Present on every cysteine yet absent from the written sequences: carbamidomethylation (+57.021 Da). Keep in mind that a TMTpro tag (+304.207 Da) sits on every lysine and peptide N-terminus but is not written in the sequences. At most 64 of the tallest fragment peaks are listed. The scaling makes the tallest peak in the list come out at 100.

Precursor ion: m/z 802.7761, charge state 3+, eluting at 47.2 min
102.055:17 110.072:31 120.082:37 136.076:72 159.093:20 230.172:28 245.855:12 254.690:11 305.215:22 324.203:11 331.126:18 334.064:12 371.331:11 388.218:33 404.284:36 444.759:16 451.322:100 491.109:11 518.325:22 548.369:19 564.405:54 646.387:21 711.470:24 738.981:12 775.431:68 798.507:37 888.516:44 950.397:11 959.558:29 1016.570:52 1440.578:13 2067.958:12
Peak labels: [(102.055, "imm. E"), (120.082, "imm. F"), (136.076, "imm. Y"), (305.215, "whole tag"), (331.126, "int TGGD"), (404.284, "b1"), (451.322, "y1"), (518.325, "b2"), (564.405, "y2"), (646.387, "b3"), (711.470, "y3"), (775.431, "b4"), (798.507, "y4"), (888.516, "b5"), (959.558, "b6"), (1016.570, "b7")]
Best candidate: VNQELAGYTGGDVSFIK
Probability: 90%
Mods: only the fixed ones
Elemental formula: C96[13C]14H174N22[15N]4O33
Monoisotopic mass: 2405.3088 Da
Precursor error: -1.0 ppm
Matched intensity: 71%
Backbone bonds with an ion: 11 of 16
Precursor neutral mass: 2405.306 Da
Order taken from the database: Y8-V13

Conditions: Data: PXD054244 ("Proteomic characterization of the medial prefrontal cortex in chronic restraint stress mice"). Sample species: Mus musculus. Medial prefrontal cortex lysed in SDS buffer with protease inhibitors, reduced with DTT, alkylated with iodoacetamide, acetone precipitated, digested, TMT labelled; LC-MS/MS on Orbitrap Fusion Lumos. Sample details: material: medial prefrontal cortex. Proteins were digested with trypsin. Spectra were acquired on Orbitrap Fusion Lumos.